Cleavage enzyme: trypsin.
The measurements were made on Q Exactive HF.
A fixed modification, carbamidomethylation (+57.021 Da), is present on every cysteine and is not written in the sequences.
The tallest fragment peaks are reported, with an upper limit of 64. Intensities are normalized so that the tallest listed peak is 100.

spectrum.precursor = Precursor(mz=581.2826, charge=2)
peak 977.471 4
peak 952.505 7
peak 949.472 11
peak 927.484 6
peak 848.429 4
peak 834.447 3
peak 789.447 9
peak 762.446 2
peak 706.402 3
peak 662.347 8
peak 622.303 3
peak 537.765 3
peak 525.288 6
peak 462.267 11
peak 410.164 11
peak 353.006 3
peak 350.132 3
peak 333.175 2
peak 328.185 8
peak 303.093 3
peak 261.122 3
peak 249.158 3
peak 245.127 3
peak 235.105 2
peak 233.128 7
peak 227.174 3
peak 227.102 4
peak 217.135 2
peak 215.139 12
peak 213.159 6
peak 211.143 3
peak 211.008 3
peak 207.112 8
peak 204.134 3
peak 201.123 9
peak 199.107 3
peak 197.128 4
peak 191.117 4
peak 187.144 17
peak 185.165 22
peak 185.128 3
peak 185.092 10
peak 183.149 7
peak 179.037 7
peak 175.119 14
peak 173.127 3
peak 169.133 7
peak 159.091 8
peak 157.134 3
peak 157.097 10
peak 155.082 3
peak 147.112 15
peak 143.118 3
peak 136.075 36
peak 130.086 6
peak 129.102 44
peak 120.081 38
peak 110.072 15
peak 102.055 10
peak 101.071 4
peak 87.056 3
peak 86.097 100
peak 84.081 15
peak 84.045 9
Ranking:
* SPEWWESLK: 98%
PTMs: none
Molecular formula: C55H76N12O16
Monoisotopic mass: 1160.5502 Da
Precursor mass error: +0.4 ppm
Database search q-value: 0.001
Identified fragments: Imm-E-H2O at 84.045; Imm-K-NH3 at 84.081; Imm-L/I at 86.097; Imm-E at 102.055; y1-H2O at 129.102; y1-NH3 at 130.086; y1 at 147.112; a2 at 157.097; Imm-W at 159.091; b2 at 185.092; y8²⁺ at 537.765; y5 at 662.347; y6 at 848.429; y7 at 977.471